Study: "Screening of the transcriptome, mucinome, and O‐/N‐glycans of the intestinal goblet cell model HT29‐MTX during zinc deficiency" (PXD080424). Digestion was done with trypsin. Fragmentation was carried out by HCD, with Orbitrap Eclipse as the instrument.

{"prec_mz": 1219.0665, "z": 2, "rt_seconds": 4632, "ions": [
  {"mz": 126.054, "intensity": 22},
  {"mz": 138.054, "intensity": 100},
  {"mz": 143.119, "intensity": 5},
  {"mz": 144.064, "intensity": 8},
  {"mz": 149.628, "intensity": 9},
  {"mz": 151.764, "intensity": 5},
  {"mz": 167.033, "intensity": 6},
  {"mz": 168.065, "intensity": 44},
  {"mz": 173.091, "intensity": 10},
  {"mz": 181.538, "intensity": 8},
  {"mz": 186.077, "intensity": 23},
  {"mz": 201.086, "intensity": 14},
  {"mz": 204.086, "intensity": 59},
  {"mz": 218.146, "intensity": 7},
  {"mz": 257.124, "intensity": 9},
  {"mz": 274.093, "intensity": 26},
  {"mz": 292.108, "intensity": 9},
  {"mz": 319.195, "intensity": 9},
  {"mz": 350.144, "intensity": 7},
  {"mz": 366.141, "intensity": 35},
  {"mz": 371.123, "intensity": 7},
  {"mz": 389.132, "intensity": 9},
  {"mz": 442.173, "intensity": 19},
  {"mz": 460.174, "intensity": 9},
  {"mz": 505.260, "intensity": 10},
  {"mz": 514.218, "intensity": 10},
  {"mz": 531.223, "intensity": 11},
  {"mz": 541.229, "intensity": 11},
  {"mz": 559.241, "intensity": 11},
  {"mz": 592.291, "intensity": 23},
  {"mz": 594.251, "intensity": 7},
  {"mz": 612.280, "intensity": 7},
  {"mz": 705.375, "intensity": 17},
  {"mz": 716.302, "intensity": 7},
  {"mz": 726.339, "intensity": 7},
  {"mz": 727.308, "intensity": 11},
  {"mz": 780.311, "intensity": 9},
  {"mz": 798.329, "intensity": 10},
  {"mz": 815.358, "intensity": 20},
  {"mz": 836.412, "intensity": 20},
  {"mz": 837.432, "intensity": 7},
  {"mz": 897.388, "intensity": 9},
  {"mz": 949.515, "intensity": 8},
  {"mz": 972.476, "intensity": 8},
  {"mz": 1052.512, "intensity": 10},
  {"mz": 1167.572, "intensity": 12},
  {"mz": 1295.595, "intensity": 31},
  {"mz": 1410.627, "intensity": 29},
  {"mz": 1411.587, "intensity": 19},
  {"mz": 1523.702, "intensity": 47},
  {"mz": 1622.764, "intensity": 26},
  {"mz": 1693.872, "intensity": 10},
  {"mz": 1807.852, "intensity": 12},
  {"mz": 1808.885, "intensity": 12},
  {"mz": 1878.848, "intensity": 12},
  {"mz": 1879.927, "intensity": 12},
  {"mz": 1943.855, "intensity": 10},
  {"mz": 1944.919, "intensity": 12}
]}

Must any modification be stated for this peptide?
None.

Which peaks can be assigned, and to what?
a2 173.091
b2 201.086
y2 218.146
int ANA 257.124
y3 319.195
int EGSD 389.132
b5 460.174
y5 505.260
b6-H2O 541.229
b6 559.241
y6 592.291
y7 705.375
b9-NH3 798.329
b9 815.358
y8 836.412
b10-NH3 897.388
y9 949.515
y10 1052.512
y13 1295.595
y14 1410.627
y15 1523.702
y16 1622.764
y18 1807.852

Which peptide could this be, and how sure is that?
AEGSDVANAVLDGADCIMLSGETAK
Probability correct: 99%